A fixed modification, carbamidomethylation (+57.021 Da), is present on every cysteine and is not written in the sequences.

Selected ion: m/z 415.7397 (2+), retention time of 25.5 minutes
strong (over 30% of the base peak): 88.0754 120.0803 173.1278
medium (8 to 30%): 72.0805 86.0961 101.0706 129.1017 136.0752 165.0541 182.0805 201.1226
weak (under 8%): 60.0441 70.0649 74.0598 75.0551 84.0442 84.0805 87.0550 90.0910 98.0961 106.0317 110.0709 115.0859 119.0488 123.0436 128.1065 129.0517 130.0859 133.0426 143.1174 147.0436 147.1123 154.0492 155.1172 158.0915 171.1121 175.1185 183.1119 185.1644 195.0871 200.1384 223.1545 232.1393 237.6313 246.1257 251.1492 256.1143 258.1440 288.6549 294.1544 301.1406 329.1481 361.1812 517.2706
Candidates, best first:
- TVLGVEGR (prob. 65%)
Precursor neutral mass: 829.465 Da
Ions assigned: 72.0805 (immonium V), 74.0598 (a1), 84.0442 (immonium E-18), 86.0961 (immonium L/I), 158.0915 (y1-17), 173.1278 (a2), 175.1185 (y1), 183.1119 (b2-18), 201.1226 (b2), 232.1393 (y2), 361.1812 (y3), 517.2706 (y5)

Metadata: Digestion protease: trypsin. The peptide ions were fragmented by HCD.